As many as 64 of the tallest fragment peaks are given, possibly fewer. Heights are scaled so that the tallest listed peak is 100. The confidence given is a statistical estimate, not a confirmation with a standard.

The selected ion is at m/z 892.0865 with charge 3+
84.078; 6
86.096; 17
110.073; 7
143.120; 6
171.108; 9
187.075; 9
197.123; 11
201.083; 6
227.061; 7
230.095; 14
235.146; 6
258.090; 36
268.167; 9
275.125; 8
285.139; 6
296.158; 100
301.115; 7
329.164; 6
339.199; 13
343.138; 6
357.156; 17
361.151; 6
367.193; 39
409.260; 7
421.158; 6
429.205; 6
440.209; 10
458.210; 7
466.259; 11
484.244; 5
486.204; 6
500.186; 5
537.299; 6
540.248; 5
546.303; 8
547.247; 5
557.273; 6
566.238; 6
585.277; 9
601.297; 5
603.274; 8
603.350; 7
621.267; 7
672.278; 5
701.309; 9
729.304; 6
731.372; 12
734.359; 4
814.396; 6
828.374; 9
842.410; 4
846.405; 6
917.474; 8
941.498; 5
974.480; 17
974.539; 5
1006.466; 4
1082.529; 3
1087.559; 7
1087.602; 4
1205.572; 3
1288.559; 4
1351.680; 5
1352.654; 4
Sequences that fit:
#1 (-17.03)-QIAAVAEDGEPC(+57.02)VTYIGADGAGHYVK [90%]
Mods: cyclisation to pyroglutamate on the N-terminus and carbamidomethylation on C12; Calculated monoisotopic mass: 2673.2381 Da; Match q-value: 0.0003; Precursor neutral mass: 2673.238 Da
Annotated peaks: imm. L/I (86.096) | imm. H (110.073) | a2 (197.123) | a3 (268.167) | b3 (296.158) | y6-NH3++ (329.164) | a4 (339.199) | int C(+57.02)VT-H2O (343.138) | int PC(+57.02)V (357.156) | int C(+57.02)VT (361.151) | b4 (367.193) | b5 (466.259) | b6 (537.299) | y4 (546.303) | int PC(+57.02)VTY (621.267) | y7 (731.372) | y8 (846.405) | y10 (974.480) | y11 (1087.559) | y13 (1351.680)

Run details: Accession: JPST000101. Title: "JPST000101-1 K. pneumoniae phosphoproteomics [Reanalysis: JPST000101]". Organism: Klebsiella pneumoniae. Conditions of this sample: extract: phosphopeptide enrichment. The peptides result from digestion with trypsin. For these measurements the instrument was TripleTOF 5600.